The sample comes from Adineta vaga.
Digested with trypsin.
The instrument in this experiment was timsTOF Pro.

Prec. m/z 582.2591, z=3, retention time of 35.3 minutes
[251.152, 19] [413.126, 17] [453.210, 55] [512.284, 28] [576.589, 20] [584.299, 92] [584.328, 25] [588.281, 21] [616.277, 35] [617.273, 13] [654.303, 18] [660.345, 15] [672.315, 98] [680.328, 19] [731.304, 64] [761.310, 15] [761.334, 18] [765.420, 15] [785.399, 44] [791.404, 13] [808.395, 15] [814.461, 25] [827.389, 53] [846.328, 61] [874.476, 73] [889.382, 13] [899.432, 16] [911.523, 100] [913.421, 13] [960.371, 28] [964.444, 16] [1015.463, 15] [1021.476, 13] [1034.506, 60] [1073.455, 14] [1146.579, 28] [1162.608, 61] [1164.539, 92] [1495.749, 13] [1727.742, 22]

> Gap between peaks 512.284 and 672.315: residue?
Observed difference: 160.031. Matching residue: cysteine (C) with carbamidomethylation. Residue mass: 160.031.

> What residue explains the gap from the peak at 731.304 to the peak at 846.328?
The two peaks differ by 115.024; this matches aspartate (D), residue mass 115.027.

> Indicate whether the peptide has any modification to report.
Yes. The peptide carries the following: carbamidomethylation on C10.

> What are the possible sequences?
HLSDYDDNLC[Carbamidomethyl]DHLK 0.99

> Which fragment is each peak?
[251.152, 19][b2] [413.126, 17][internal C[Carbamidomethyl]DH] [453.210, 55][b4] [512.284, 28][y4] [576.589, 20][precursor-NH3+++] [584.299, 92][?] [584.328, 25][?] [588.281, 21][a5] [616.277, 35][b5] [617.273, 13][?] [654.303, 18][y5-H2O] [660.345, 15][?] [672.315, 98][y5] [680.328, 19][?] [731.304, 64][b6] [761.310, 15][?] [761.334, 18][?] [765.420, 15][?] [785.399, 44][y6] [791.404, 13][?] [808.395, 15][?] [814.461, 25][?] [827.389, 53][?] [846.328, 61][b7] [874.476, 73][?] [889.382, 13][?] [899.432, 16][?] [911.523, 100][?] [913.421, 13][?] [960.371, 28][b8] [964.444, 16][?] [1015.463, 15][?] [1021.476, 13][?] [1034.506, 60][?] [1073.455, 14][b9] [1146.579, 28][?] [1162.608, 61][?] [1164.539, 92][?] [1495.749, 13][?] [1727.742, 22][?]

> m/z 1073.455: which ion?
mz=1073.455; ion=b9; description=the first 9 residues (HLSDYDDNL), charge 1+

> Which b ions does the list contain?
b2, b4, b5, b6, b7, b8 and b9.

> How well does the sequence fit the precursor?
The calculated m/z equals 582.2580; accordingly, the error equals +1.8 ppm.

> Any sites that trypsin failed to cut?
The peptide contains none.